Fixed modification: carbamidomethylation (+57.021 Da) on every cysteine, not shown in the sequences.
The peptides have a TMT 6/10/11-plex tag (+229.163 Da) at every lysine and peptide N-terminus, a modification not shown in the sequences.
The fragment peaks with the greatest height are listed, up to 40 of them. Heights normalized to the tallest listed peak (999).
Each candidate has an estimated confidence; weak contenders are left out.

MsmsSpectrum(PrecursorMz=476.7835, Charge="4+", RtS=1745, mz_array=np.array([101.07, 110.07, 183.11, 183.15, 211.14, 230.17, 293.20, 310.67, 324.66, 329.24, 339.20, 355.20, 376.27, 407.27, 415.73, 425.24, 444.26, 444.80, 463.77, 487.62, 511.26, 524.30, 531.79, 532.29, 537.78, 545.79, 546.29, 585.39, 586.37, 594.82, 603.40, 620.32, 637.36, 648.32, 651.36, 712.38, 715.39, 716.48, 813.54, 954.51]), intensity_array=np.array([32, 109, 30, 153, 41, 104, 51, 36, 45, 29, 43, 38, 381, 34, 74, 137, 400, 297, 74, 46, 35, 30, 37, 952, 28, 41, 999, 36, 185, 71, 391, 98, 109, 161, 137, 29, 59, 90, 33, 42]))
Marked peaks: b7(2+) (546.29) | b2 (444.26) | y3 (603.40) | y1 (376.27) | y3-17 (586.37) | internal-PL-28 (183.15) | b9(2+) (651.36) | H immonium (110.07) | cleaved tag (230.17) | y4 (716.48) | b8(2+) (594.82) | b10(2+) (715.39) | y10(3+) (487.62) | internal-PLQ (339.20) | b6 (954.51) | internal-PL (211.14) | y3-18 (585.39) | internal-ERPQ (511.26) | y5(2+) (407.27) | y5 (813.54) | Q immonium (101.07) | b1 (329.24) | b4-17 (712.38) | b7-17(2+) (537.78)
Possible sequences:
1. VDERPQHPLQVK, 0.99
Mods: only the fixed ones | Formula: C79[13C]8H144N22[15N]2O23 | Calculated monoisotopic mass: 1903.1045 Da | Precursor mass error: +0.2 ppm | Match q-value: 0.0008 | From protein: Phosphatidylethanolamine-binding protein 1 (PEBP1, A0ABI7Z938) | Residues: 60-71 | Protein's organism: Felis catus | Cleavage: one end was not made by the enzyme

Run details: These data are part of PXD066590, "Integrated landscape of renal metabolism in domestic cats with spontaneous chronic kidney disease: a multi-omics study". The sample analysed here came from Felis catus. Experimental condition: material: kidney cortex. Proteins were digested with trypsin. MS instrument: Orbitrap Fusion Lumos.